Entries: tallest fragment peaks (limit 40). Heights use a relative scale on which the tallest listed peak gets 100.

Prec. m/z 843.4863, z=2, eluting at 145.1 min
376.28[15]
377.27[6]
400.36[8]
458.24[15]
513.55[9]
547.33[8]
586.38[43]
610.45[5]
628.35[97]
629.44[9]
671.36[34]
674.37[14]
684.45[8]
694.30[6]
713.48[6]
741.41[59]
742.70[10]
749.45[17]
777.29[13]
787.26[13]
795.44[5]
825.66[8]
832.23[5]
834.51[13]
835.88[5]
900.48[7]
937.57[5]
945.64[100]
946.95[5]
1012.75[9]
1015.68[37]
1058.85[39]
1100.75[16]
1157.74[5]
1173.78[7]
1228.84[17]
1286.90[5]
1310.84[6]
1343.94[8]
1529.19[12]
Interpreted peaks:
y6 671.36
y9 1012.75
y11 1228.84
y12 1343.94
b2 458.24
b4 674.37
b5 787.26
b6 900.48
b7 1015.68
b9 1157.74
precursor-H2O++ 834.51
Candidate sequences:
#1 (+229.16)-IDSELIDAAIQLR | 99%
Mods: a TMT 6/10/11-plex tag on the N-terminus; Calculated mass: 1684.9562 Da; Precursor mass error: +1.1 ppm; Share of listed intensity explained: 24%; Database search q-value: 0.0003; Protein match: Ubiquitin carboxyl-terminal hydrolase (PAPYR_2297, A0ABQ8UQ16); Residues: 289-301

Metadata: The material is from Paratrimastix pyriformis. Sample details: material: cells; tmt channels: differential centrifugation subcellular fractions (LOPIT). Proteins were proteolysed with trypsin. Spectra were acquired by CID fragmentation; the instrument was Orbitrap Fusion. Fragment masses are of low resolution, good to about 0.5 m/z.